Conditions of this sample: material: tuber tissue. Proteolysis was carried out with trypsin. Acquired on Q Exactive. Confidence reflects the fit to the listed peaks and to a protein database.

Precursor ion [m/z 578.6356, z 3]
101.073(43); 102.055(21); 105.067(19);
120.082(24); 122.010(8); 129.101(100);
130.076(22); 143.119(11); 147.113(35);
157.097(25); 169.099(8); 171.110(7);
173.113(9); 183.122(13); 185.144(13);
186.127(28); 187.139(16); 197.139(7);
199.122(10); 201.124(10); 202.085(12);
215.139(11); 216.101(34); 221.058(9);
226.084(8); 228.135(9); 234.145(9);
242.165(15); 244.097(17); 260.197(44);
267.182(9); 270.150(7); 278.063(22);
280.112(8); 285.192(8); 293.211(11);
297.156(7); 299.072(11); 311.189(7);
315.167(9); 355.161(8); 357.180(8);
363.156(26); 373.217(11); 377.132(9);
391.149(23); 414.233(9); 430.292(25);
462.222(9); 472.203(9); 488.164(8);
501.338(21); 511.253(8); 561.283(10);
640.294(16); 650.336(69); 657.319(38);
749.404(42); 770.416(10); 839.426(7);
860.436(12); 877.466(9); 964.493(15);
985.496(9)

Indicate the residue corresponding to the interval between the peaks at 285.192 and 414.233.
The interval measures 129.041 and matches glutamate (E), residue mass 129.043.

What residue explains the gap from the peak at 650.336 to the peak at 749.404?
Gap: 99.068 | Match: valine (V) | Residue mass: 99.068

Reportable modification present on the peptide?
Yes. To be listed: methylthio (MMTS) blocking on C11.

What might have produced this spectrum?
{"GKVENELSQVC[+45.9877]AGILK": "very strong"}

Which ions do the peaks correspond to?
y1 (147.113) | y2 (260.197) | y5 (501.338) | y6 (650.336) | y7 (749.404) | y8 (877.466) | y9 (964.493) | b2 (186.127) | b3 (285.192) | b4 (414.233) | b6 (657.319) | b9 (985.496) | y1-H2O (129.101) | y8-NH3 (860.436) | b2-NH3 (169.099) | b3-H2O (267.182) | b5-NH3 (511.253) | b6-NH3 (640.294) | b8-H2O (839.426) | internal-C[+45.9877]AG (278.063) | internal-SQV-H2O (297.156) | internal-SQV (315.167) | internal-NEL (357.180) | internal-QVC[+45.9877] (377.132) | internal-C[+45.9877]AGI (391.149) | internal-VENE (472.203) | imm(E) (102.055)

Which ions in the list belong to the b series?
b2, b3, b4, b6 and b9.

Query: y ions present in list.
y1, y2, y5, y6, y7, y8 and y9.

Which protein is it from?
14-3-3 domain-containing protein (KY290_023561, A0ABQ7V7J8), residues 97 to 112; it is shared, with other genes numbering 1.

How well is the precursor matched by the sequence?
theoretical_mz=578.6357; error=-0.1 ppm.